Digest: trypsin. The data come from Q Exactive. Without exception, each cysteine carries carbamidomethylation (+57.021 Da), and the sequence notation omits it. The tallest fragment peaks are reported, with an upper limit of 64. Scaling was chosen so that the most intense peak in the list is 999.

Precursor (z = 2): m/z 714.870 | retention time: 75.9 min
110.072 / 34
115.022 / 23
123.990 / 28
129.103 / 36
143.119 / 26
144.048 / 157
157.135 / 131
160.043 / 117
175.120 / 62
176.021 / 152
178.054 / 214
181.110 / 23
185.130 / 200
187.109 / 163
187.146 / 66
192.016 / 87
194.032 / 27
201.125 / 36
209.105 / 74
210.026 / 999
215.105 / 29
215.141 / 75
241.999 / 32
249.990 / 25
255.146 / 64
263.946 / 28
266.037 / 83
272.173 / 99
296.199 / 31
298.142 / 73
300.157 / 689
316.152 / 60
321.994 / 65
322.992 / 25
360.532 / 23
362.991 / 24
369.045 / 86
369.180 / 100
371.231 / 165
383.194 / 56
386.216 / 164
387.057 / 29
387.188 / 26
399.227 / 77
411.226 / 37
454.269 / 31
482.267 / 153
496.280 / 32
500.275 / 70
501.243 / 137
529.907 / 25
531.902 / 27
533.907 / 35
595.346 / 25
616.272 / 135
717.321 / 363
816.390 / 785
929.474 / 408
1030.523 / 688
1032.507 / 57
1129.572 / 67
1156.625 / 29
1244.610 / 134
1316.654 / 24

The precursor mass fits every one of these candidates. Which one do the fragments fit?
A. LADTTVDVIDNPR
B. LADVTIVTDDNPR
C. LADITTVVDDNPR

Answer B: LADVTIVTDDNPR.

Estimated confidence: 99%
Assignments:
157.135	a2
175.120	y1
185.130	b2
187.109	int. DV-CO
187.146	int. TI-CO
201.125	int. VT
215.105	int. DV
215.141	int. TI
255.146	y2-NH3
272.173	y2
298.142	int. DVT-H2O
300.157	b3
316.152	int. DVT
371.231	a4
386.216	y3
387.188	int. ADVT
399.227	b4
482.267	b5-H2O
500.275	b5
501.243	y4
595.346	b6-H2O
616.272	y5
717.321	y6
816.390	y7
929.474	y8
1030.523	y9
1244.610	y11